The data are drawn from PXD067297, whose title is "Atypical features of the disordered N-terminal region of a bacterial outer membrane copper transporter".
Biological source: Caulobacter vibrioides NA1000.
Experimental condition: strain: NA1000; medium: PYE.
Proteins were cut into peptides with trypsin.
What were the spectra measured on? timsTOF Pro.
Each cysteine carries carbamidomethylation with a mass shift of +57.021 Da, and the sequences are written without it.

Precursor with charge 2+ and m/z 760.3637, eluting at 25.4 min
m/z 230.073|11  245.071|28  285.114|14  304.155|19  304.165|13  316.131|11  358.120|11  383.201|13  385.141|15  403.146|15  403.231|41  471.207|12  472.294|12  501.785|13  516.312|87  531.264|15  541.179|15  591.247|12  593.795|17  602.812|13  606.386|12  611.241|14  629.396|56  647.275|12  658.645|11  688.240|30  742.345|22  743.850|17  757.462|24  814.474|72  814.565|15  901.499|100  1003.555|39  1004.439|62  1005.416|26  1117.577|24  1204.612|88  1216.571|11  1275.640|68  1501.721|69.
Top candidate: DEASDTSGQILVER (0.99)
Modified residues: none
Formula: C61H102N18O27
Theoretical neutral mass: 1518.7162 Da
Precursor mass error: -2.2 ppm
Share of listed intensity explained: 58%
Bonds covered: 11 of 13
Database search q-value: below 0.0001
From protein: Molybdenum cofactor biosynthesis protein B (moaB, A0A0H3C3L0)
Protein positions: 32-45
Protein's organism: Caulobacter vibrioides
Measured neutral mass: 1518.713 Da
Order taken from the database: D1-E2, E13-R14
Matched peaks:
y2 304.165
y3 403.231
y4 516.312
y5 629.396
y6 757.462
y7 814.474
y8 901.499
y9 2+ 501.785
y10 1117.577
y11 1204.612
y11 2+ 602.812
y12 1275.640
b4 403.146
b12 1216.571
b4-H2O 385.141
b7-H2O 688.240